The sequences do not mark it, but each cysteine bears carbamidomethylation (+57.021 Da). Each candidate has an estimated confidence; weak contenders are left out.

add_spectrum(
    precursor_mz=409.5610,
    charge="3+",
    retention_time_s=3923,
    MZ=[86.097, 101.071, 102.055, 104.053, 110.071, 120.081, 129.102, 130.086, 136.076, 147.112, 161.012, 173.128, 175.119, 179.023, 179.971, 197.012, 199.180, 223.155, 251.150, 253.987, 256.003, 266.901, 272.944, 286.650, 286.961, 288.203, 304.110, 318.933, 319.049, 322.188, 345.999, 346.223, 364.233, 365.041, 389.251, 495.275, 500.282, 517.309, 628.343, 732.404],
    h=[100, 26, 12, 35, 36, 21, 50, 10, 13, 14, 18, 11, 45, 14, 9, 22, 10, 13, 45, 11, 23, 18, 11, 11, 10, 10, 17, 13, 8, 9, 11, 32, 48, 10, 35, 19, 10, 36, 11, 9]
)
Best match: HLLMSQQTLR, probability 0.99
Calculated monoisotopic mass: 1225.6601 Da | Matched intensity: 59% | Bonds covered: 7 of 9 | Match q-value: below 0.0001 | Protein: Putative ribosome-binding factor A, mitochondrial (RBFA, Q8N0V3) | Position in protein: 165-174 | Species: Homo sapiens | Observed mass: 1225.661 Da | Order not fixed by the main ion series: H1-L2, S5-Q6
Assigned peaks: 175.12 = y1+, 288.20 = y2+, 389.25 = y3+, 517.31 = y4+, 732.40 = y6+, 251.15 = b2+, 364.23 = b3+, 495.28 = b4+, 500.28 = y4-NH3+, 628.34 = y5-NH3+, 346.22 = b3-H2O+, 223.16 = a2+, 86.10 = immonium L/I, 101.07 = immonium Q, 104.05 = immonium M, 110.07 = immonium H

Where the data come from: The study's record names Homo sapiens and Mus musculus. The digestion used trypsin. The instrument was Q Exactive.